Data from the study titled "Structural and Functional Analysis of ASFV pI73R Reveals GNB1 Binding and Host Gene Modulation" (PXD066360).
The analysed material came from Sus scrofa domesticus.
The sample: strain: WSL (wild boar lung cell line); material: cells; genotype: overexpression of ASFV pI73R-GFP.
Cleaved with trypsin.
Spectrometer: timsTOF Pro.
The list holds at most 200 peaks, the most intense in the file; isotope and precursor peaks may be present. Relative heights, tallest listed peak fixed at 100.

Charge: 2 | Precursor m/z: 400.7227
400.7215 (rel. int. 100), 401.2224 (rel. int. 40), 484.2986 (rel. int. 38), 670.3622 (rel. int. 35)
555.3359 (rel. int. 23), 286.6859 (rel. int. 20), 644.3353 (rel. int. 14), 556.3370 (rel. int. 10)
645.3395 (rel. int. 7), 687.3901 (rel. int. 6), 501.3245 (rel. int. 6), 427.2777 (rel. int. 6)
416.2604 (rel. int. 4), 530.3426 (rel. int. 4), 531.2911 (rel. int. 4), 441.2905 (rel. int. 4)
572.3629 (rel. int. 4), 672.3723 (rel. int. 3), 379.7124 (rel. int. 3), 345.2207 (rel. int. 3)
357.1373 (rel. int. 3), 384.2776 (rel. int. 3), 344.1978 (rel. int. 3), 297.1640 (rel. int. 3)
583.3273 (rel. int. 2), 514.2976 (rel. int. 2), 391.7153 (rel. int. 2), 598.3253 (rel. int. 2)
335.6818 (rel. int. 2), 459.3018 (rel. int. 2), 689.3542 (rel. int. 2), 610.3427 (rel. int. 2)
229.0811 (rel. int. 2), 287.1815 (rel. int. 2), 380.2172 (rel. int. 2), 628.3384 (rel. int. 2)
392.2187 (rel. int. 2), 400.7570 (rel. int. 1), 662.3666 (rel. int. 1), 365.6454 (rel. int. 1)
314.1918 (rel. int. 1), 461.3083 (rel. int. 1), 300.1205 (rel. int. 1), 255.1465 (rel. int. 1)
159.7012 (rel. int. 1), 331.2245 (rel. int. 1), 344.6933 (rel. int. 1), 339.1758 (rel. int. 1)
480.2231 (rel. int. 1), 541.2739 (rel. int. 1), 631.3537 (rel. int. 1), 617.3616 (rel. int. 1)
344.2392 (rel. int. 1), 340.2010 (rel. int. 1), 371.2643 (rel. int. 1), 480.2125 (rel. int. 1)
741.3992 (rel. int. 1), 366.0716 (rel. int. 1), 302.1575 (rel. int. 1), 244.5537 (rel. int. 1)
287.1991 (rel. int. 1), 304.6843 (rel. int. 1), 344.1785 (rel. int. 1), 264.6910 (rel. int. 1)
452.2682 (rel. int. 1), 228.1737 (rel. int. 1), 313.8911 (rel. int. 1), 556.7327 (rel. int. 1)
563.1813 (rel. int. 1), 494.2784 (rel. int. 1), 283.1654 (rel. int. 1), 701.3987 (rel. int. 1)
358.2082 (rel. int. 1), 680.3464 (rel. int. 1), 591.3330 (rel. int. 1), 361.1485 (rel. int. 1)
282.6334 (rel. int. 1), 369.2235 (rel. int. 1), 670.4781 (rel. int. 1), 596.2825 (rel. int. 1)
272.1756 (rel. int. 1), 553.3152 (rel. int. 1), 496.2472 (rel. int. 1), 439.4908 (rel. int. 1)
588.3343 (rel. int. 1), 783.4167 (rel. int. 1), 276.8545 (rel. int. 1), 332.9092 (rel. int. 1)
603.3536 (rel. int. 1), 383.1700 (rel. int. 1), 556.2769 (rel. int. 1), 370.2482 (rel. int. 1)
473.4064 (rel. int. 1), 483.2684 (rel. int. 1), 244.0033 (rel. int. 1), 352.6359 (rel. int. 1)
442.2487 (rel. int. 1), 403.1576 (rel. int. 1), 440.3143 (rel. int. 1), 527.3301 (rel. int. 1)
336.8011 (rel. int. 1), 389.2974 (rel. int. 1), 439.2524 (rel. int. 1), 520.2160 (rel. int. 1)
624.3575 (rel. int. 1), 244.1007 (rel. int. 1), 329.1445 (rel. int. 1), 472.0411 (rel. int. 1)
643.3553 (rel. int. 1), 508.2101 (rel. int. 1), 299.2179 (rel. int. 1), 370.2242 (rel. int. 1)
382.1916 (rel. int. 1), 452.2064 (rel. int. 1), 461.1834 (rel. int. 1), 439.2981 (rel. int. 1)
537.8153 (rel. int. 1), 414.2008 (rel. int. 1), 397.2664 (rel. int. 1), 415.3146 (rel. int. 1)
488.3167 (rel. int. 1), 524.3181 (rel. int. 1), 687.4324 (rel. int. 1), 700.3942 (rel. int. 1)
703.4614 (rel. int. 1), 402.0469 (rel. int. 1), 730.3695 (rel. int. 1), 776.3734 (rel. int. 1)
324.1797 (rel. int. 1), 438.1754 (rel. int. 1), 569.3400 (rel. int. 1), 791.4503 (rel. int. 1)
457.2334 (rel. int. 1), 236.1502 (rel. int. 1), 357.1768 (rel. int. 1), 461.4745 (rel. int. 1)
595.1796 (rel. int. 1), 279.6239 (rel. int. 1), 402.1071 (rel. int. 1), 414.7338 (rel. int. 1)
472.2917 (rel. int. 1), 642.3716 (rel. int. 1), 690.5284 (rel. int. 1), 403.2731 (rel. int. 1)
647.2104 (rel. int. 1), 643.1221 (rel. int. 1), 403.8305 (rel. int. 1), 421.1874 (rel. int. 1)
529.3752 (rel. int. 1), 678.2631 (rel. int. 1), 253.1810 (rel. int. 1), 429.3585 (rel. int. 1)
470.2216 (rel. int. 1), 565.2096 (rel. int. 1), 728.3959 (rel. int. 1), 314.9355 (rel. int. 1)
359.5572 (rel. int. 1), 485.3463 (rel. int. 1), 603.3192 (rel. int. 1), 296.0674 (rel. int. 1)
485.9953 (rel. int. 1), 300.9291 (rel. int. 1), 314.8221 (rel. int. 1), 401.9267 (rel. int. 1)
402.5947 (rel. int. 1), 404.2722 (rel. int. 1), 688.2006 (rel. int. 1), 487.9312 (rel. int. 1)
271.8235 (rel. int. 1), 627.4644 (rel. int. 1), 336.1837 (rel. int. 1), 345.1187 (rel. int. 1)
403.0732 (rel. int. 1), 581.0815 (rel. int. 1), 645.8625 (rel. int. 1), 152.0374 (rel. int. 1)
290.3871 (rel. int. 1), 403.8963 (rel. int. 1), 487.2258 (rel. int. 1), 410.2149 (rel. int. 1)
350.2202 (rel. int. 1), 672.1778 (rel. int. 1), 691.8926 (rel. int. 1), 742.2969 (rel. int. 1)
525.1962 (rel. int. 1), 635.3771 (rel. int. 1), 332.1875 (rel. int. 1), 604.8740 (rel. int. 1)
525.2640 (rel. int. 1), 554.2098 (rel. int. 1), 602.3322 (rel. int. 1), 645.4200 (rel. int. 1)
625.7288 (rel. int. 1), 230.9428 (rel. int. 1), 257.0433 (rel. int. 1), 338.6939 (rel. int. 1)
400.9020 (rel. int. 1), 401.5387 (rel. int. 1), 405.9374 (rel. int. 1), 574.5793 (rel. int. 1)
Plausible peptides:
#1 (+42.01)-ADAGLRR: confident, 98%
Modifications: acetylation on the N-terminus
Elemental formula: C32H57N13O11
Monoisotopic mass: 799.4301 Da
Explained intensity: 67%
Neutral mass: 799.431 Da
Order taken from the database: none
Ion assignments:
y2	331.2245
y4	501.3245
y5	572.3629
y5²⁺	286.6859
y6	687.3901
y6²⁺	344.1978
b2	229.0811
b3	300.1205
b4	357.1373
b5	470.2216
y2-NH3	314.1918
y3-NH3	427.2777
y4-NH3	484.2986
y5-NH3	555.3359
y6-NH3	670.3622
y6-NH3²⁺	335.6818
b5-H2O	452.2064
a4	329.1445
prec-H2O²⁺	391.7153
prec²⁺	400.7215
internal DAGL	357.1768
y6-NH3²⁺ 13C	336.1837
prec-H2O²⁺ 13C	392.2187
prec²⁺ 13C	401.2224
y5-NH3 13C	556.3370